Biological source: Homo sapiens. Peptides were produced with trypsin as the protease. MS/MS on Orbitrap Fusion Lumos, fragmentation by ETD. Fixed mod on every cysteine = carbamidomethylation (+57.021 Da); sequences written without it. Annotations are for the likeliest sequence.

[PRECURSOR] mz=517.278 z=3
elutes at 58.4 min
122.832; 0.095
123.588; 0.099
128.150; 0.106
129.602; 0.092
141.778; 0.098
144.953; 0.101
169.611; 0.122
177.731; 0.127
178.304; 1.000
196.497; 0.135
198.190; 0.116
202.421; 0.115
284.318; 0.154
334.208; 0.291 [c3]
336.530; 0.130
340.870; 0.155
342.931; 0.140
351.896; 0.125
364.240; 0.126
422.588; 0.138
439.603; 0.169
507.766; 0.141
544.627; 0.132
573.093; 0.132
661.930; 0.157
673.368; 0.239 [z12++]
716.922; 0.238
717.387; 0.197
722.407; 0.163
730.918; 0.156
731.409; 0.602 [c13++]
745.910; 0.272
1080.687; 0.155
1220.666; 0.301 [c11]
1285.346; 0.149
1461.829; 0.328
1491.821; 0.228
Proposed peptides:
  TSKKIVITDCGQLS | 90%
Calculated mass: 1548.8181 Da
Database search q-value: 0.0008
Protein match: Peptidyl-prolyl cis-trans isomerase F, mitochondrial (PPIF, P30405)
Position in protein: 194-207
Species: Homo sapiens
Precursor neutral mass: 1548.812 Da
Order not shown by the fragments: T1-S2, K4-G11, Q12-L13